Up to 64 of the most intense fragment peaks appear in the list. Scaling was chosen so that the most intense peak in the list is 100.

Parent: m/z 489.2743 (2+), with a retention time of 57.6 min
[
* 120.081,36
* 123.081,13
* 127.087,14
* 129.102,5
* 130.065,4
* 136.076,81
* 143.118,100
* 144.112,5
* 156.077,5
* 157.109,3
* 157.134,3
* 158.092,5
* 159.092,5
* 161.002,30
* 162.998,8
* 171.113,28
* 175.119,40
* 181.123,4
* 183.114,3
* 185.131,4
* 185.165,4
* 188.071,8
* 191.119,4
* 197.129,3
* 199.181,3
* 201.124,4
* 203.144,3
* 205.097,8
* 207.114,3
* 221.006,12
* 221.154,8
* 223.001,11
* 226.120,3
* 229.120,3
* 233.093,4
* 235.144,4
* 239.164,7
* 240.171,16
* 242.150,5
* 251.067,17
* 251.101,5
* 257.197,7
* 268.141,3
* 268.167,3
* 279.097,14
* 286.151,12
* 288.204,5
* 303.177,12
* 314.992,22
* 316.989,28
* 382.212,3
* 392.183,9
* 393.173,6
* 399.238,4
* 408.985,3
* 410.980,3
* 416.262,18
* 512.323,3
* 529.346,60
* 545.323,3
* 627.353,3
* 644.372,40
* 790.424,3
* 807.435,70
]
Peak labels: 136.076 -> immonium Y; 143.118 -> a2; 157.109 -> y1-H2O; 158.092 -> y1-NH3; 171.113 -> b2; 175.119 -> y1; 201.124 -> DL-CO internal; 229.120 -> DL internal; 242.150 -> LQ internal; 251.101 -> YD-CO internal; 279.097 -> YD internal; 286.151 -> y2-NH3; 303.177 -> y2; 392.183 -> YDL internal; 399.238 -> y3-NH3; 416.262 -> y3; 512.323 -> y4-NH3; 529.346 -> y4; 644.372 -> y5; 807.435 -> y6
Suggested sequence: AVYDLLQR
Certainty: confident, 99%
Elemental formula: C44H72N12O13
Theoretical neutral mass: 976.5342 Da
Error: -0.1 ppm
Explained intensity: 60%
Cleavages seen: 6 of 7
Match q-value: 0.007
Taxon: Salpingoeca rosetta
Observed mass: 976.534 Da

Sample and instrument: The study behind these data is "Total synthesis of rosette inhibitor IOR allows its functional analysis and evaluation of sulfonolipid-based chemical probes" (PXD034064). The enzyme used for digestion was trypsin.